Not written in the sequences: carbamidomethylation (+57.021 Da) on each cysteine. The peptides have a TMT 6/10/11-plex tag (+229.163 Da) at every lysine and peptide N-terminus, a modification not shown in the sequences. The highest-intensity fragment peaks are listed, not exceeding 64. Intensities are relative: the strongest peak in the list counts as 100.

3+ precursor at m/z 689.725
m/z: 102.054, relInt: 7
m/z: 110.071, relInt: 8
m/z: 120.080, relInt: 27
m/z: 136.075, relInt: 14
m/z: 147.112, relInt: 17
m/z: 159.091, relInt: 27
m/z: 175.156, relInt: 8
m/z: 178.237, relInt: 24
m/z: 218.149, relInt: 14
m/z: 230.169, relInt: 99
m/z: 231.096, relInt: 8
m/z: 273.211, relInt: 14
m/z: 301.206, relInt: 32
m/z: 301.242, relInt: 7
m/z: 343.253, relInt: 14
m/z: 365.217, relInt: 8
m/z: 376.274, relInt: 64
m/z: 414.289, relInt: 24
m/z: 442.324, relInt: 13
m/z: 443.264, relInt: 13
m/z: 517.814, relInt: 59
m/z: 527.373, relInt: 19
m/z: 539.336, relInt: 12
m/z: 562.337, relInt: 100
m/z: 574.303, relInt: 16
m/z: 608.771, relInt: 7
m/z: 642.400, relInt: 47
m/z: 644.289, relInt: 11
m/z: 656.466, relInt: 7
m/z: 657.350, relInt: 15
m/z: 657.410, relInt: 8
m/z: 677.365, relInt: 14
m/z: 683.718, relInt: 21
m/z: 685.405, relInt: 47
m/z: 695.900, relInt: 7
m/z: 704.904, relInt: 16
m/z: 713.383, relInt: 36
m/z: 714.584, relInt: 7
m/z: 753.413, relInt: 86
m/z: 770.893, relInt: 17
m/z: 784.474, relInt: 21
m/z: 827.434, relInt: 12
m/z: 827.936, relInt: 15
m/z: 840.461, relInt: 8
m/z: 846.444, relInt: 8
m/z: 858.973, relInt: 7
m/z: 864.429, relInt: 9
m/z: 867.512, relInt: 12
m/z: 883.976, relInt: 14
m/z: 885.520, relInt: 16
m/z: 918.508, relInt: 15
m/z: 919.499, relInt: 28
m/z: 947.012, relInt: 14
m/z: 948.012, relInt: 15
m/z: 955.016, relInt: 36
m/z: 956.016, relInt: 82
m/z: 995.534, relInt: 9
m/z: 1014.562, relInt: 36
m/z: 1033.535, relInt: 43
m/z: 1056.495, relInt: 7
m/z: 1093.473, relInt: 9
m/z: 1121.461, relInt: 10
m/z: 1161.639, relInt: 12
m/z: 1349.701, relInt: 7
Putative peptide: ALLDFEDKN[+0.9840]GEK (prob. 99%)
PTMs: deamidation on N9
Molecular formula: C84[13C]12H154N17[15N]3O29
Monoisotopic mass: 2066.1504 Da
Bonds covered: 9 of 11
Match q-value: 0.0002
Order not fixed by the main ion series: F5-E6, G10-E11
Peak identities:
mz,ion
102.054,E immonium
120.080,F immonium
230.169,intact tag
273.211,a1
301.206,b1
376.274,y1
414.289,b2
517.814,y5 2+
527.373,b3
562.337,y3
642.400,b4
677.365,y4
683.718,prec-H2O 3+
695.900,b8 2+
713.383,y8 2+
753.413,b9 2+
770.893,y9 2+
827.434,y10 2+
827.936,y10 2+ 13C
846.444,b11 2+
883.976,y11 2+
918.508,b6
1033.535,b7

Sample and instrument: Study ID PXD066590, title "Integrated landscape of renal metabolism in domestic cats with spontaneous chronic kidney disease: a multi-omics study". Sample: Felis catus. Conditions of this sample: material: kidney cortex. Digestion enzyme: trypsin. Instrument | Orbitrap Fusion Lumos.